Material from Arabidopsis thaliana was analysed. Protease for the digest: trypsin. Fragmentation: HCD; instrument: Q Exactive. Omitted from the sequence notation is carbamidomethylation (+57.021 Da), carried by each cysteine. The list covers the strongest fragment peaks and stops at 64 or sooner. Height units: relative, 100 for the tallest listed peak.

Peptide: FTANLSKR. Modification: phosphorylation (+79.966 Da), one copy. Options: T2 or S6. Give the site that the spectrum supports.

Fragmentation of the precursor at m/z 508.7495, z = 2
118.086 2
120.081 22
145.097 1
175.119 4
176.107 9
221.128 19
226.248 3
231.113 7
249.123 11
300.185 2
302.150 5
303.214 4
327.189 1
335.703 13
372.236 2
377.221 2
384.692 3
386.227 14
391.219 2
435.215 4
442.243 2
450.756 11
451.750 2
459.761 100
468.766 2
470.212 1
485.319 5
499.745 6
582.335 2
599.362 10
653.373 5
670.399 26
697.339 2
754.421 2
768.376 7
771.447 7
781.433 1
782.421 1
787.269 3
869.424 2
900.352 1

b2 at 249.123, y6²⁺ at 384.692 and y6 at 768.376 can be explained by S6 but not by T2. The peptide is FTANLS(ph)KR; the site is S6.

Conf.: 99%
Peak assignments: 120.081 -> imm(F), 175.119 -> y1, 221.128 -> a2, 231.113 -> b2-H2O, 249.123 -> b2, 300.185 -> y5-H3PO4²⁺, 302.150 -> b3-H2O, 303.214 -> y2, 335.703 -> y6-H3PO4²⁺, 372.236 -> y3-H3PO4, 384.692 -> y6²⁺, 386.227 -> y7-H3PO4²⁺, 435.215 -> y7²⁺, 459.761 -> prec-H3PO4²⁺, 470.212 -> y3, 485.319 -> y4-H3PO4, 499.745 -> prec-H2O²⁺, 599.362 -> y5-H3PO4, 670.399 -> y6-H3PO4, 697.339 -> y5, 768.376 -> y6, 771.447 -> y7-H3PO4, 869.424 -> y7